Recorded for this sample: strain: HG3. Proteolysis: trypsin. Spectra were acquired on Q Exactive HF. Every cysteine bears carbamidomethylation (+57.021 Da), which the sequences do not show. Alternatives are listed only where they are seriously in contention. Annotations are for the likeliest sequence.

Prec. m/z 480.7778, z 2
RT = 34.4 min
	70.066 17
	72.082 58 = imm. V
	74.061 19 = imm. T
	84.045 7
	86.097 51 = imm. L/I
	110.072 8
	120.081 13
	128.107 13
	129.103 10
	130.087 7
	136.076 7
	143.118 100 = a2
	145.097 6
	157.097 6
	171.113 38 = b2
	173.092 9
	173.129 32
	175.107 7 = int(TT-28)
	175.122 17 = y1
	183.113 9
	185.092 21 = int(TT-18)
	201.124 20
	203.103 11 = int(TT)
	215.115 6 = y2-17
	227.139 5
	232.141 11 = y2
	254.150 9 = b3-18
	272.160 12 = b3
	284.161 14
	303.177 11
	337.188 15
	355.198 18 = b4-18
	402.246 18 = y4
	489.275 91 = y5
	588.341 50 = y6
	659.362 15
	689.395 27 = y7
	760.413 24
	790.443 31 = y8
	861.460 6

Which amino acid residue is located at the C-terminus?
R, arginine.

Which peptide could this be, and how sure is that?
GITTVSGLGR, very high, 99%
Likely co-fragmented peptide: VTTAVWAGR (2+, m/z 480.77): b2 (201.12), y3 (303.18), y6 (659.36), y7 (760.41), y8 (861.46)